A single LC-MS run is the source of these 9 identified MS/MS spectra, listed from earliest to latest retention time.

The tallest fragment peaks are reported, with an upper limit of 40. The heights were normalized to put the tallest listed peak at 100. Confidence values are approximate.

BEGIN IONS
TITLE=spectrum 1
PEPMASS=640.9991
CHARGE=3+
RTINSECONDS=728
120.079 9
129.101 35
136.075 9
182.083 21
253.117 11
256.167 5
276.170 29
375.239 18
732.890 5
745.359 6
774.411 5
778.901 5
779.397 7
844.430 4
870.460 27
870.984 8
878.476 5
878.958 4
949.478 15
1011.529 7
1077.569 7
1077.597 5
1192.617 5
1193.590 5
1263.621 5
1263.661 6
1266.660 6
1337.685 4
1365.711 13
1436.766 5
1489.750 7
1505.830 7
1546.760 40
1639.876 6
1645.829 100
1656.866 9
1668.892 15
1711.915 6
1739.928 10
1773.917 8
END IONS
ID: FKVGPEADKYRLTYAY (99%)
Share of listed intensity explained: 72%
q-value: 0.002
Labelled peaks: 120.079 = Imm-F, 136.075 = Imm-Y, 182.083 = y1, 253.117 = y2, 276.170 = b2, 375.239 = b3, 745.359 = y12 2+, 844.430 = b8, 870.460 = b15 2+, 878.958 = y15-NH3 2+, 949.478 = y7, 1077.569 = y8, 1192.617 = y9, 1263.621 = y10, 1489.750 = y12, 1505.830 = b13, 1546.760 = y13, 1645.829 = y14, 1668.892 = b14, 1711.915 = a15, 1739.928 = b15, 1773.917 = y15

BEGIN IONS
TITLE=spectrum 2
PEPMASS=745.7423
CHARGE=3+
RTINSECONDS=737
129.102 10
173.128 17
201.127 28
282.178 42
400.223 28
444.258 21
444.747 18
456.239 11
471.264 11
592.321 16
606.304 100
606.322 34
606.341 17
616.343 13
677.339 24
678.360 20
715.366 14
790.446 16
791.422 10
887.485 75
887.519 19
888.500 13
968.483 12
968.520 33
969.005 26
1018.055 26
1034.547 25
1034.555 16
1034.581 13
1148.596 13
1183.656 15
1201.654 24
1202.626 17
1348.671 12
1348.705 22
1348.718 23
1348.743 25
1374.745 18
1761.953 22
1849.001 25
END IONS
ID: VTVSSASTKGPSVFPLAPSSKST (90%)
Share of listed intensity explained: 66%
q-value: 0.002
Labelled peaks: 173.128 = a2, 201.127 = b2, 282.178 = b3-H2O, 400.223 = internal PSSK, 444.258 = y9 2+, 456.239 = b5-H2O, 592.321 = b13-H2O 2+, 606.304 = y6, 677.339 = y7, 715.366 = b8-H2O, 790.446 = y8, 887.485 = y9, 968.520 = y20 2+, 1018.055 = y21 2+, 1034.555 = y10, 1183.656 = b13-H2O, 1201.654 = b13, 1202.626 = y12-H2O, 1348.705 = b14, 1374.745 = y14, 1761.953 = y18, 1849.001 = y19

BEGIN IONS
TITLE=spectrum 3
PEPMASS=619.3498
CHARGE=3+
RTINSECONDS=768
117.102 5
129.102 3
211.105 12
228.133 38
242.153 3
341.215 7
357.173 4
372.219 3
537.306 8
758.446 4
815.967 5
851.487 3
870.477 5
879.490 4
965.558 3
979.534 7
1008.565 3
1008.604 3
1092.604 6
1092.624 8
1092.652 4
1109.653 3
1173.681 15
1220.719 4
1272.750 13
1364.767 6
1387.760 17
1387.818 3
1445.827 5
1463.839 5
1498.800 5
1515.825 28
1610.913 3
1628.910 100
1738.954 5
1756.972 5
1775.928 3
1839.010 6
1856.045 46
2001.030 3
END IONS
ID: VQLQDVPRGQVVKGSVF (90%)
Share of listed intensity explained: 74%
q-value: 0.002
Labelled peaks: 211.105 = b2-NH3, 228.133 = b2, 341.215 = b3, 537.306 = y5, 870.477 = y16-NH3 2+, 1173.681 = y11, 1272.750 = y12, 1387.760 = y13, 1498.800 = y14-NH3, 1515.825 = y14, 1610.913 = y15-H2O, 1628.910 = y15, 1738.954 = y16-H2O, 1756.972 = y16, 1856.045 = precursor

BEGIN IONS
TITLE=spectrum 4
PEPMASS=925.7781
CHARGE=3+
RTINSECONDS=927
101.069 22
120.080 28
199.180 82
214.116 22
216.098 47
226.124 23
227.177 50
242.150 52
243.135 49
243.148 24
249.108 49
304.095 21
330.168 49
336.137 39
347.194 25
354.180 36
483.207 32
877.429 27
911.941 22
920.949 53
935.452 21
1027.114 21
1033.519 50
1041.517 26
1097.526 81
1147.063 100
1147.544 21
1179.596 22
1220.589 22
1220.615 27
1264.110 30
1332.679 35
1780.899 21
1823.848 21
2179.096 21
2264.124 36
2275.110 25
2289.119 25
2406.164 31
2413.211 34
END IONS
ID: VNMGQWKIRAYYENSPQQVFSTE (90%)
Share of listed intensity explained: 46%
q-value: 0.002
Labelled peaks: 120.080 = Imm-F, 214.116 = b2, 249.108 = y2, 336.137 = y3, 354.180 = internal PQQ, 483.207 = y4, 877.429 = b14 2+, 911.941 = b15-H2O 2+, 920.949 = b15 2+, 935.452 = y8, 1033.519 = b17 2+, 1097.526 = b18 2+, 1147.063 = b19 2+, 1220.589 = b20 2+, 1264.110 = b21 2+, 1823.848 = b15-NH3, 2275.110 = b19-H2O

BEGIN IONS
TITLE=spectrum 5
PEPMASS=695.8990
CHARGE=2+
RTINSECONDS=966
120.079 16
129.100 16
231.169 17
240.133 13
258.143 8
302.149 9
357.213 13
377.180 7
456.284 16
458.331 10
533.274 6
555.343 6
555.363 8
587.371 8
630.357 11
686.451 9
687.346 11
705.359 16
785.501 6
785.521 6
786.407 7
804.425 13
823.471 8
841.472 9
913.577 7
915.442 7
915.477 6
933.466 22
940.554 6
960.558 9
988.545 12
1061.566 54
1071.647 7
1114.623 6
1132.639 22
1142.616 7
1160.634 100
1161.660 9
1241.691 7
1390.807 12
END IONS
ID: ATFGTQVVEKVVL (99%)
Share of listed intensity explained: 76%
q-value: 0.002
Labelled peaks: 120.079 = Imm-F, 231.169 = y2, 302.149 = b3-H2O, 357.213 = internal VEK, 377.180 = b4, 456.284 = internal VVEK, 458.331 = y4, 587.371 = y5, 630.357 = b12 2+, 686.451 = y6, 687.346 = b7-H2O, 705.359 = b7, 785.521 = y7, 786.407 = b8-H2O, 804.425 = b8, 913.577 = y8, 915.442 = b9-H2O, 933.466 = b9, 1061.566 = b10, 1071.647 = y10, 1132.639 = a11, 1142.616 = b11-H2O, 1160.634 = b11, 1241.691 = b12-H2O, 1390.807 = precursor

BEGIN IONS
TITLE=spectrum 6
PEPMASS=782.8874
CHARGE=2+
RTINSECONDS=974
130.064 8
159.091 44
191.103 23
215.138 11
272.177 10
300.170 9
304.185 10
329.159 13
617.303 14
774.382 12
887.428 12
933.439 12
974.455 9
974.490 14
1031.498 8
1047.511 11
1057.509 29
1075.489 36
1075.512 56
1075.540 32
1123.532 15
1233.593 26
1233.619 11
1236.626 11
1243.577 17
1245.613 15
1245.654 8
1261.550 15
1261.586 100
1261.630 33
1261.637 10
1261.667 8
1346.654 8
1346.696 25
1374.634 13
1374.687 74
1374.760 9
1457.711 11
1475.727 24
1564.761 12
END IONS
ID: AAWLSRDSSTWLTA (99%)
Share of listed intensity explained: 66%
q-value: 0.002
Labelled peaks: 159.091 = Imm-W, 191.103 = y2, 215.138 = internal LT, 272.177 = internal WL-CO, 300.170 = internal WL, 304.185 = y3, 329.159 = b3, 774.382 = precursor-NH3 2+, 887.428 = b8, 974.455 = b9, 1047.511 = a10, 1057.509 = b10-H2O, 1075.512 = b10, 1123.532 = y10, 1233.593 = a11, 1236.626 = y11, 1243.577 = b11-H2O, 1261.586 = b11, 1374.687 = b12, 1457.711 = b13-H2O, 1475.727 = b13, 1564.761 = precursor

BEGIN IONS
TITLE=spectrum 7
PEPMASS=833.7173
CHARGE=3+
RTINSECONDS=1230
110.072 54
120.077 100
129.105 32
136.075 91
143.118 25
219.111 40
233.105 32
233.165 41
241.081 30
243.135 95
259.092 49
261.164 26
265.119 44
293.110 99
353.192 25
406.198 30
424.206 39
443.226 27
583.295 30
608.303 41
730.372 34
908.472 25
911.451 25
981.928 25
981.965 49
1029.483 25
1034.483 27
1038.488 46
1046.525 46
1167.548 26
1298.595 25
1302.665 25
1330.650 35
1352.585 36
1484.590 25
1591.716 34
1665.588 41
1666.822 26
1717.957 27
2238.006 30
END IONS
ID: FAFLETYGTHYSSSGSLGGLYEL (90%)
Share of listed intensity explained: 38%
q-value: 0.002
Labelled peaks: 110.072 = Imm-H, 136.075 = Imm-Y, 219.111 = b2, 243.135 = y2-H2O, 406.198 = y3-H2O, 424.206 = y3, 608.303 = b5, 908.472 = y9, 981.965 = b19 2+, 1029.483 = b20-H2O 2+, 1038.488 = b20 2+, 1167.548 = b10, 1591.716 = b14

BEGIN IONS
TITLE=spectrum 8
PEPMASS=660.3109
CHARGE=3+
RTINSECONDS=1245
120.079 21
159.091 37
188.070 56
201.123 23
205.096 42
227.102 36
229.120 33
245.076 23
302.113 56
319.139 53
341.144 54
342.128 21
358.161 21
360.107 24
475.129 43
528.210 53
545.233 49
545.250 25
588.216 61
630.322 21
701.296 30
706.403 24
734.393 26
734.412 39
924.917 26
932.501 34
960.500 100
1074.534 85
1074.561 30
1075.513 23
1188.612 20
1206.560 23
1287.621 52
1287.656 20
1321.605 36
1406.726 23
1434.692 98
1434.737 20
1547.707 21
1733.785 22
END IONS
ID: IDEDDIPVRSFFPENW (99%)
Share of listed intensity explained: 57%
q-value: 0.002
Labelled peaks: 120.079 = Imm-F, 159.091 = Imm-W, 201.123 = a2, 205.096 = y1, 227.102 = internal PE, 229.120 = b2, 245.076 = internal DE, 302.113 = y2-NH3, 319.139 = y2, 341.144 = internal PEN, 358.161 = b3, 475.129 = internal DEDD, 528.210 = y4-NH3, 545.233 = y4, 588.216 = b5, 701.296 = b6, 734.393 = internal PVRSFF, 924.917 = y15-NH3 2+, 1287.621 = b11, 1434.692 = b12, 1733.785 = y14-NH3

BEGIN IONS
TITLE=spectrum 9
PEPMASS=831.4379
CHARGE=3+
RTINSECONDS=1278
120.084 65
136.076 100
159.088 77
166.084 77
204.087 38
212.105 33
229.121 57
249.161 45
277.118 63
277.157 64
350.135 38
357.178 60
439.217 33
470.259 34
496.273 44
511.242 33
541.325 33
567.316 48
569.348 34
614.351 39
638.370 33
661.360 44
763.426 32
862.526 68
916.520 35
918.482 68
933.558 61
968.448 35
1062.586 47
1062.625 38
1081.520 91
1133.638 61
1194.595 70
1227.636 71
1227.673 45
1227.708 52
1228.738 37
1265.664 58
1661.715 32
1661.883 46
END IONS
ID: LDAGLVYDAYLAPNNLKPVVAEF (90%)
Share of listed intensity explained: 41%
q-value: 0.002
Labelled peaks: 120.084 = Imm-F, 136.076 = Imm-Y, 166.084 = y1, 229.121 = b2, 277.118 = y2-H2O, 350.135 = internal YDA, 357.178 = b4, 470.259 = b5, 614.351 = y11 2+, 661.360 = y6, 1081.520 = b10, 1194.595 = b11, 1227.673 = y11, 1265.664 = b12

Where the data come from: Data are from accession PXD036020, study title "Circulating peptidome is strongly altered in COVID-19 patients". Source organism: Homo sapiens. Plasma peptides enriched on QAE Sephadex A-25 anion exchange resin, eluted with 0.5% formic acid, heat-desorbed at 60 °C, C18 SPE desalted; reversed-phase C18 LC-MS/MS in positive ion mode. Conditions of this sample: material: citrate plasma; extract: peptides (anion exchange enrichment, C18 SPE); clinical group: SARS-CoV-2 negative control. No digest: the peptides were measured without adding a protease. Acquisition instrument: Q Exactive Plus.